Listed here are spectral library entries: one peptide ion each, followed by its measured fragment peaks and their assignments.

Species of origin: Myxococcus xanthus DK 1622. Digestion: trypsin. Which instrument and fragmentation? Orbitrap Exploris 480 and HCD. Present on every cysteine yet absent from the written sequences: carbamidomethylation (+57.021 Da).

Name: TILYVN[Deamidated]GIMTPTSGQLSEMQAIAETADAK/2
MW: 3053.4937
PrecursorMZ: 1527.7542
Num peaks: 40
328.224 32 b3
459.261 7
463.291 8 a4
491.288 26 b4
505.261 16 y5
518.227 9
572.346 13 b5-H2O
590.356 10 b5
634.304 13 y6
705.341 57 y7
744.392 8 b7-H2O
762.401 15 b7
818.429 15 y8
857.477 7 b8-H2O
875.484 11 b8
889.455 19 y9
974.469 9 y19++
974.985 8
1006.526 9 b9
1017.525 8 y10
1025.494 6
1089.556 7 b10-H2O
1107.571 14 b10
1148.560 19 y11
1282.632 7 y25++
1364.644 27 y13
1477.742 9 y14
1662.797 12 y16
1749.847 11 y17
1929.948 8 y19-H2O
1947.943 100 y19
2048.977 28 y20
2050.954 10
2180.021 33 y21
2182.010 14
2293.112 7 y22
2294.147 9
2350.157 10 b22
2465.157 28 y24
2565.247 9
Conf.: fairly high

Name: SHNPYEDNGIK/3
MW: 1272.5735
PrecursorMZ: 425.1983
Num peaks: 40
277.621 14
286.135 76
310.650 14
324.674 13
339.140 46 b3
377.157 67
385.210 32
389.245 15
392.873 30
396.297 11
397.300 39
398.216 48
398.879 11
402.701 20
408.196 31
413.878 20
414.202 15
417.207 62
417.267 9
419.549 100
431.262 29 y4
436.196 30 b4
481.255 17
509.771 14
510.265 12
515.256 9
523.771 9
533.284 22
536.281 12
546.289 38 y5
551.787 23
556.272 12
565.285 22
565.779 11
607.315 19
657.321 31 y6-H2O
675.330 80 y6
736.355 13
769.409 18
833.406 63
Conf.: high

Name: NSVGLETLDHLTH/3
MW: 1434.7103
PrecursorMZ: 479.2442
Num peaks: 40
256.128 13
257.124 24 y2
283.140 21 b3-H2O
295.165 34
300.156 12 int. GLE
301.152 18 b3
366.176 15 int. LDH
368.194 10 y6++
370.210 12 y3
418.717 29 y7++
458.234 12
461.283 10
462.289 71
465.228 12
467.227 13 int. TLDH
474.232 39 y8-H2O++
483.239 32 y8++
507.265 27 y4
539.782 20 y9++
559.285 16 y10-H2O++
568.291 100 y10++
580.308 15
613.307 18
617.829 15 y11++
622.296 42 y5
631.377 9
681.358 10
712.373 37
735.378 28 y6
746.404 48
770.411 15
810.404 9
825.456 11
836.427 44 y7
845.473 15
947.453 18 y8-H2O
948.468 10
965.471 44 y8
980.517 13
1135.578 15 y10
Conf.: high

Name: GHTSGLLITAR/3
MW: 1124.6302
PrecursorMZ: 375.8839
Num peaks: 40
258.146 5 int. SGL
263.146 8
293.661 5
296.138 7 b3
303.180 7
312.162 5
317.034 6
326.712 10
330.185 6
343.220 12
347.204 100 y3
349.240 21
357.229 13
358.208 6
359.167 10
377.751 20
402.283 8
421.266 29
422.180 9 b5-H2O
440.189 21 b5
442.280 7 y4-H2O
460.288 87 y4
484.328 10
501.351 20
505.278 10
507.271 6
515.330 8
524.283 5
525.278 17 a6
535.262 22 b6-H2O
536.273 7
553.273 56 b6
555.366 5 y5-H2O
573.376 16 y5
600.428 6
638.372 7
648.345 9 b7-H2O
652.356 5
666.357 22 b7
667.374 6
Conf.: high